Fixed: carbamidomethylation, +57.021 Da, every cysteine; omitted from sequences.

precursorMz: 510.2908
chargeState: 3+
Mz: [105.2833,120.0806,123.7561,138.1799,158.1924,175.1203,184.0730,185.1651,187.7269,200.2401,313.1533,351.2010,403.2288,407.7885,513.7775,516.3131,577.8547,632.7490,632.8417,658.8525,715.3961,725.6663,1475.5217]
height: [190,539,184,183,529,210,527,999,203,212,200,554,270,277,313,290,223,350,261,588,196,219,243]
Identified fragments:
175.1203	y1 +R
403.2288	y3 +LD
516.3131	y4 +L
658.8525	y11(2+)
715.3961	y12(2+) +I
185.1651	a2
Candidate: VISDKDLELLLDR
Confidence: good, 90%
Mods: none; Chemical formula: C67H117N17O23; Precursor mass error: -0.2 ppm; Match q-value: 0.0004; Organism: Homo sapiens

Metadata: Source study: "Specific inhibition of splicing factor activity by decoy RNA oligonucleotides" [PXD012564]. This sample is of Homo sapiens origin. Conditions of this sample: strain: HEK293; material: nuclear extract; extract: biotinylated RNA oligonucleotide pull-down. Digestion: trypsin. Measurements were performed with Q Exactive as the instrument. Peaks come from MaxQuant's processed lists, in which most multiply charged fragments are given as 1+.